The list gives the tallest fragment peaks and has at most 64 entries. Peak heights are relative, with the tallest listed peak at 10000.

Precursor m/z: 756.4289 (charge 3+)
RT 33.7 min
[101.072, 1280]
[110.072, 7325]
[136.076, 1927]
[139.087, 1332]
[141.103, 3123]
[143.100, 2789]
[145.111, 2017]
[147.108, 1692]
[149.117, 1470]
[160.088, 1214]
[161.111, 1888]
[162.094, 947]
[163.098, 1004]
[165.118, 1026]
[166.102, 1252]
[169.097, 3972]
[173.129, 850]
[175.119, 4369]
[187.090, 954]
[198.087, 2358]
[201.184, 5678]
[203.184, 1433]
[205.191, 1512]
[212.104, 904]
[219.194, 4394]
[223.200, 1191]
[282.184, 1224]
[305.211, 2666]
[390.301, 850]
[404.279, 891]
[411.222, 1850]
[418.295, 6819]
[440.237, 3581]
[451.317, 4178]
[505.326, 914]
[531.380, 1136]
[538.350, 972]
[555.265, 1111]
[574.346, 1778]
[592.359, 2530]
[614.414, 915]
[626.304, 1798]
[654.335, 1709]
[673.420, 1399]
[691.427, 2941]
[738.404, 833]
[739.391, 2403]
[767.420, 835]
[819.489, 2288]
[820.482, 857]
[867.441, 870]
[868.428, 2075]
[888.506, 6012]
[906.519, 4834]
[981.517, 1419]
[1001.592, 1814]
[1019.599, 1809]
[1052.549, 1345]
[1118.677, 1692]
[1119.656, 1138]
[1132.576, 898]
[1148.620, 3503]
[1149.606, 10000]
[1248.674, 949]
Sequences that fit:
1. [iTRAQ8plex]-ISSVQSIVPALEIAN[Deamidated]QHR (98%)
Modified residues: an iTRAQ 8-plex tag on the N-terminus and deamidation on N15; Chemical formula: C92[13C]7H167N28[15N]O31; Calculated monoisotopic mass: 2266.2588 Da; Bonds covered: 16 of 17; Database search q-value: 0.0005; Observed mass: 2266.265 Da; Residues whose order the peaks leave open: Q16-H17
Peak identities: {"101.072": "Q immonium", "110.072": "H immonium", "141.103": "internal PA-CO", "169.097": "internal PA", "175.119": "y1", "282.184": "internal PAL", "305.211": "whole tag", "390.301": "a1", "411.222": "internal PALE", "418.295": "b1", "440.237": "y3", "505.326": "b2", "555.265": "y4", "574.346": "b3-H2O", "592.359": "b3", "626.304": "y5", "673.420": "b4-H2O", "691.427": "b4", "739.391": "y6", "819.489": "b5", "868.428": "y7", "888.506": "b6-H2O", "906.519": "b6", "981.517": "y8", "1001.592": "b7-H2O", "1019.599": "b7", "1052.549": "y9", "1118.677": "b8", "1132.576": "y10-NH3", "1149.606": "y10", "1248.674": "y11"}

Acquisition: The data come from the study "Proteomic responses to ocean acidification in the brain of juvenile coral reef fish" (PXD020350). Species: Acanthochromis polyacanthus. The sample: material: whole brain; time: juvenile, 5 weeks old; extract: protein, tryptic peptides, SCX fractionated; mixed channels: control and elevated CO2 (short-term, long-term, inter-generational) for sensitive and tolerant parental phenotypes. Proteins were subjected to digestion with trypsin. The peptides were measured on Q Exactive HF.